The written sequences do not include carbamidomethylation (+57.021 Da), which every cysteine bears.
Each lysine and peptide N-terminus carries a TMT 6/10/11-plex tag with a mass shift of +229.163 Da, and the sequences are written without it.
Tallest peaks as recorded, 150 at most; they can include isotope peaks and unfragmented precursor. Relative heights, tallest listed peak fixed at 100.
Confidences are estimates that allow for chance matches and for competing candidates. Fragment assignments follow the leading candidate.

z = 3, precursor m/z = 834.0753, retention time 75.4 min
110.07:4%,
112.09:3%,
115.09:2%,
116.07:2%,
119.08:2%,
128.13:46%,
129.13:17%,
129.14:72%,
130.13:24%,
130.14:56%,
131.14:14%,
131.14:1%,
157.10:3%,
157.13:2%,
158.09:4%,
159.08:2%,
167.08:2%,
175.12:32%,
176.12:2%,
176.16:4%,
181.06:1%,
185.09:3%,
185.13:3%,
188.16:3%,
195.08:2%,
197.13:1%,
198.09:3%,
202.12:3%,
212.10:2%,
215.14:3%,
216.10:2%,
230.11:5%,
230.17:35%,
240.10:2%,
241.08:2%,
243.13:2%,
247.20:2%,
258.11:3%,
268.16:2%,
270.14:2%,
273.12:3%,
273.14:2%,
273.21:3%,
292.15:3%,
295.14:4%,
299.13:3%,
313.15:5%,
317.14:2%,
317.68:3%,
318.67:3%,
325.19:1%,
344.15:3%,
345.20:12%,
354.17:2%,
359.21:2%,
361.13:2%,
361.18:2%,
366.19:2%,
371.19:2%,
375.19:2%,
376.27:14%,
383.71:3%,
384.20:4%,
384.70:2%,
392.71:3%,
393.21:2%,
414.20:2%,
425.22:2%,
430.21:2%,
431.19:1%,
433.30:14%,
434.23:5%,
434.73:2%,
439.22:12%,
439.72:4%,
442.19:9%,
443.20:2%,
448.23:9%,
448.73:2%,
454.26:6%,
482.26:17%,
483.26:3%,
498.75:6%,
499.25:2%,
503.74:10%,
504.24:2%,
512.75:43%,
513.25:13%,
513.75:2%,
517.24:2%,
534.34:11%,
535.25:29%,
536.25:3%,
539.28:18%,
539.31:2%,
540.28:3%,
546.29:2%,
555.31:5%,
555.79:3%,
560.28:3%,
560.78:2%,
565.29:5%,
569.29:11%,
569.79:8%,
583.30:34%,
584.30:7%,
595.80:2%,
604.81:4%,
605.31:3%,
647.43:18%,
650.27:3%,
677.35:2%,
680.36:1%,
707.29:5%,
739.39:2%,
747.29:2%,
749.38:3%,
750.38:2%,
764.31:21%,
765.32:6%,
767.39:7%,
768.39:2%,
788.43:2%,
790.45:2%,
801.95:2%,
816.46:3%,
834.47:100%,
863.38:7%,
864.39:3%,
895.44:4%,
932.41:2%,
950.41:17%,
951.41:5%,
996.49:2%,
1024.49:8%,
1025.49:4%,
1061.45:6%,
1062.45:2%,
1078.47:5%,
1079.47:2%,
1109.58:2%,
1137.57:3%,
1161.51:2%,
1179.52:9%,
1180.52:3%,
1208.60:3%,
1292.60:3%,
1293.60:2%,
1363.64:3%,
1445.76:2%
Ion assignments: 110.07 -> imm(H) | 112.09 -> imm(R-NH3) | 128.13 -> tag reporter | 129.13 -> tag reporter | 129.14 -> tag reporter | 130.13 -> tag reporter | 130.14 -> tag reporter | 131.14 -> tag reporter | 131.14 -> tag reporter | 157.10 -> internal-VG | 157.13 -> internal-LA-CO | 158.09 -> y1-NH3+ | 159.08 -> internal-SA | 167.08 -> internal-PS-H2O | 175.12 -> y1+ | 176.12 -> y1+ M+1 | 185.09 -> internal-PS | 185.13 -> internal-LA | 197.13 -> internal-LT-H2O | 202.12 -> internal-TQ-CO | 212.10 -> internal-TQ-H2O | 215.14 -> internal-LT | 216.10 -> y4-NH3++ | 230.11 -> internal-TQ | 230.17 -> intact tag | 240.10 -> internal-QE-H2O | 243.13 -> internal-EL | 258.11 -> internal-QE | 273.12 -> y2-NH3+ | 292.15 -> b3++ | 295.14 -> internal-PSQ-H2O | 299.13 -> internal-TQS-H2O | 313.15 -> internal-PSQ | 317.14 -> internal-TQS | 344.15 -> y3-NH3+ | 345.20 -> b1+ | 361.13 -> internal-DSSA | 361.18 -> y3+ | 371.19 -> internal-QEL | 375.19 -> b5-H2O++ | 384.20 -> b5++ | 384.70 -> b5++ M+1 | 414.20 -> internal-TPSQ | 431.19 -> y4-NH3+ | 439.22 -> b6-H2O++ | 439.72 -> b6-H2O++ M+1 | 442.19 -> internal-PSQE | 443.20 -> internal-PSQE M+1 | 448.23 -> b6++ | 448.73 -> b6++ M+1 | 454.26 -> a2+ | 482.26 -> b2+ | 483.26 -> b2+ M+1 | 503.74 -> b7-H2O++ | 504.24 -> b7-H2O++ M+1 | 512.75 -> b7++ | 513.25 -> b7++ M+1 | 513.75 -> b7++ M+2 | 517.24 -> y5-H2O+ | 535.25 -> y5+ | 536.25 -> y5+ M+1 | 555.31 -> a3+ | 560.28 -> b8-H2O++ | 560.78 -> b8-H2O++ M+1 | 565.29 -> b3-H2O+ | 569.29 -> b8++ | 569.79 -> b8++ M+1 | 583.30 -> b3+ | 584.30 -> b3+ M+1 | 595.80 -> b9-H2O++ | 604.81 -> b9++ | 605.31 -> b9++ M+1 | 650.27 -> y6+ | 680.36 -> b4+ | 707.29 -> y7+ | 739.39 -> a5+ | 747.29 -> y8-NH3+ | 749.38 -> b5-H2O+ | 750.38 -> b5-H2O+ M+1 | 764.31 -> y8+ | 765.32 -> y8+ M+1 | 767.39 -> b5+ | 768.39 -> b5+ M+1 | 863.38 -> y9+ | 864.39 -> y9+ M+1 | 895.44 -> b6+ | 932.41 -> y10-H2O+ | 950.41 -> y10+ | 951.41 -> y10+ M+1 | 996.49 -> a7+ | 1024.49 -> b7+ | 1025.49 -> b7+ M+1 | 1061.45 -> y11-NH3+ | 1062.45 -> y11-NH3+ M+1 | 1078.47 -> y11+ | 1079.47 -> y11+ M+1 | 1109.58 -> a8+ | 1137.57 -> b8+ | 1161.51 -> y12-H2O+ | 1179.52 -> y12+ | 1180.52 -> y12+ M+1 | 1208.60 -> b9+ | 1292.60 -> y13+ | 1293.60 -> y13+ M+1 | 1363.64 -> y14+
Putative peptide: DHTPSQELALTQSVGGDSSADR (very high)
Mods: only the fixed ones | Molecular formula: C99[13C]4H167N30[15N]O41 | Calculated monoisotopic mass: 2499.2040 Da | Mass error: +0.0 ppm | Matched intensity: 75% | Backbone bonds with an ion: 19 of 21 | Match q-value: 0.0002 | Protein match: N(6)-adenosine-methyltransferase catalytic subunit METTL3 (METTL3, Q86U44) | Position in protein: 346-367 | Species: Homo sapiens | Neutral mass: 2499.204 Da

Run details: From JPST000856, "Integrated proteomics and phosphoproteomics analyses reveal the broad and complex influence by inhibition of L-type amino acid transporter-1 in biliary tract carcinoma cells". The sample under study is from Homo sapiens. Sample details: strain: KKU-100; material: biliary tract cancer cells; extract: whole proteome. Protein cleavage by trypsin. Instrument | Q Exactive.